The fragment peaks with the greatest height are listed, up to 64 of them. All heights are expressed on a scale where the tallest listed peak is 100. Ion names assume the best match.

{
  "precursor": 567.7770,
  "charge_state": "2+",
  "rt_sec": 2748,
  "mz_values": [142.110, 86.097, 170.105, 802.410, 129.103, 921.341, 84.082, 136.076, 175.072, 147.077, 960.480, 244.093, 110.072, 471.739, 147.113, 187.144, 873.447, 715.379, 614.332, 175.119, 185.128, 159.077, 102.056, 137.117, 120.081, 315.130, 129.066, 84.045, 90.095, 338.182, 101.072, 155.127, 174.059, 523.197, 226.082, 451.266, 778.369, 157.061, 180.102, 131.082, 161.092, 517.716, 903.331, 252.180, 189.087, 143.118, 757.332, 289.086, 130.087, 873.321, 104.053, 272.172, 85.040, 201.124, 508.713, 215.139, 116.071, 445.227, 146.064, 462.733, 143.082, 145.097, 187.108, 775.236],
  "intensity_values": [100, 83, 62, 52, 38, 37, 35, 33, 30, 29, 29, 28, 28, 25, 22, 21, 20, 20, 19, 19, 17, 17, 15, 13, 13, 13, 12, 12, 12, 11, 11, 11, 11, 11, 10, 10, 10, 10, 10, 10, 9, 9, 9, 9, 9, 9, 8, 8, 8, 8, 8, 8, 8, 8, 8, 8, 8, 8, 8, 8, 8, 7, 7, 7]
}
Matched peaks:
- y1, 175.119
- y2, 338.182
- y3, 451.266
- y4, 614.332
- y5, 715.379
- y6, 802.410
- y7, 873.447
- y8, 960.480
- b2, 175.072
- y8-H2O^2, 471.739
- b2-H2O, 157.061
- b3-H2O, 244.093
- b4-H2O, 315.130
- a2, 147.077
- L/I immonium, 86.097
- Y immonium, 136.076
Likeliest peptide: SSSASTYLYR
Conf.: confident
Modifications: none; Formula: C49H75N13O18; Precursor error: +3.6 ppm; Intensity explained: 37%; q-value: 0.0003; Neutral mass: 1133.539 Da

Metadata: Organism of origin: Drosophila melanogaster. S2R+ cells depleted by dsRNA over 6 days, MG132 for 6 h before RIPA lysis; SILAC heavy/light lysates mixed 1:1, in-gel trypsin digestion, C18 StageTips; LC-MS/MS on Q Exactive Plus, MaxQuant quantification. Peptides were generated by digestion with trypsin. Precursors were fragmented using HCD; instrument: Q Exactive Plus.